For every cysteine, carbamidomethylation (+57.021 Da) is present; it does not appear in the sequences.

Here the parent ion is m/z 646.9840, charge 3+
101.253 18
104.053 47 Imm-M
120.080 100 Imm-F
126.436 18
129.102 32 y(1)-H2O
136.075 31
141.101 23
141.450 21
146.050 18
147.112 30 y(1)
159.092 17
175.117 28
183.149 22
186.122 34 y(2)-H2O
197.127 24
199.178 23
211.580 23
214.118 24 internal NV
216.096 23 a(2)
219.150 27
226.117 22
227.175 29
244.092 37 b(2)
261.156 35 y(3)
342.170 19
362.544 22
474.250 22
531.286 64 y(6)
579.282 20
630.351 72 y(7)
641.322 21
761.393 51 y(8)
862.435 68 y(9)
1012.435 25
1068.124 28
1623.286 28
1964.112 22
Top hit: NETFQCLALTMVGNVGGK
Probability: 0.90
Next best: none found
PTMs: only the fixed ones
Chemical formula: C82H135N23O27S2
Calculated mass: 1937.9339 Da
Precursor mass error: -1.9 ppm
Explained intensity: 53%
Cleavages seen: 7 of 17
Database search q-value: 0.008
From protein: Clathrin adaptor alpha/beta/gamma-adaptin appendage Ig-like subdomain domain-containing protein (AXG93_4102s1020, A0A176VW45)
Protein positions: 181-198
Species: Marchantia polymorpha
Stretches of unproven order: N1-E2, T3-L9, G13-V15

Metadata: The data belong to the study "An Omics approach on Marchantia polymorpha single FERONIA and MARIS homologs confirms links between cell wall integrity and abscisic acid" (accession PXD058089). Species of origin: Marchantia polymorpha. Sample conditions: run type: fraction series; material: thallus with rhizoids; pooled conditions: Tak-1, Tak-2, Mpfer-1, Mpmri-1; extract: strong cation exchange fractionation; fraction: SCX fraction 6. The enzyme used for digestion was trypsin. Fragmentation by HCD; spectra measured on Q Exactive Plus.